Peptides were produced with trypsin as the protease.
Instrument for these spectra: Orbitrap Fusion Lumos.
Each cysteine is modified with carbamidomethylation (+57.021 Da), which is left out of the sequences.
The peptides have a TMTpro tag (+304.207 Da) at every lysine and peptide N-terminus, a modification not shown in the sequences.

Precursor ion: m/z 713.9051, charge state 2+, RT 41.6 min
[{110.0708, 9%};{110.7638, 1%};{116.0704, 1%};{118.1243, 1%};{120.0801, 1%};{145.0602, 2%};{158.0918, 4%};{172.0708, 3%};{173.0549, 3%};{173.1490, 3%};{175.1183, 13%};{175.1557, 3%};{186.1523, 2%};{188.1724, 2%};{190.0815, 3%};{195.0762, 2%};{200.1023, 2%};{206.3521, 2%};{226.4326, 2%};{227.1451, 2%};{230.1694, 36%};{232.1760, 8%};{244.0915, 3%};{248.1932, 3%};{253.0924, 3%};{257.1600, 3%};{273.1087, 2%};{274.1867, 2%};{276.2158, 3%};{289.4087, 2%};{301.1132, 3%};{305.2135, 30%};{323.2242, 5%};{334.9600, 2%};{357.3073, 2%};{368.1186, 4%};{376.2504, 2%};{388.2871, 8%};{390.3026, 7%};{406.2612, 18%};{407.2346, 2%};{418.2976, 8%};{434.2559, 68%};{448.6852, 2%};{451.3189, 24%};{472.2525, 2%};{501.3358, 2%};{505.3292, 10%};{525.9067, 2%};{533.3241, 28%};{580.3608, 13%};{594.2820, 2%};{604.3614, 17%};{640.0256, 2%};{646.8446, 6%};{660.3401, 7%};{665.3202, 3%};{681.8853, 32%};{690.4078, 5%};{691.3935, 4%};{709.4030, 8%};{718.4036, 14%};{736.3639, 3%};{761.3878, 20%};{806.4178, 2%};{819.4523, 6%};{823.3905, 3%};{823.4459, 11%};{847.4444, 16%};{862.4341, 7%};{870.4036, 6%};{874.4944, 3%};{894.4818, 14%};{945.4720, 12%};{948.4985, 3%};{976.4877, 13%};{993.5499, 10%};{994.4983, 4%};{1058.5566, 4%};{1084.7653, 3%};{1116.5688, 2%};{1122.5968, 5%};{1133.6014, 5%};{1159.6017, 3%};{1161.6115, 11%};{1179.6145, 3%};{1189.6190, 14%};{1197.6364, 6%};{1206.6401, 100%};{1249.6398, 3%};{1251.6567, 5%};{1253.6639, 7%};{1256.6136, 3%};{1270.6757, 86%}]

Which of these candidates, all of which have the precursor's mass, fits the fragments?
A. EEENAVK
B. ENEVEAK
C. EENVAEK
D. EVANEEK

Candidate D, EVANEEK.

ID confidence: 99%
Fragment assignments:
305.21 → tag ion
406.26 → a1
434.26 → b1
451.32 → y1
505.33 → a2
533.32 → b2
580.36 → y2
604.36 → b3
690.41 → a4
691.39 → y3-H2O
709.40 → y3
718.40 → b4
806.42 → y4-NH3
819.45 → a5
823.45 → y4
847.44 → b5
894.48 → y5
948.50 → a6
976.49 → b6
993.55 → y6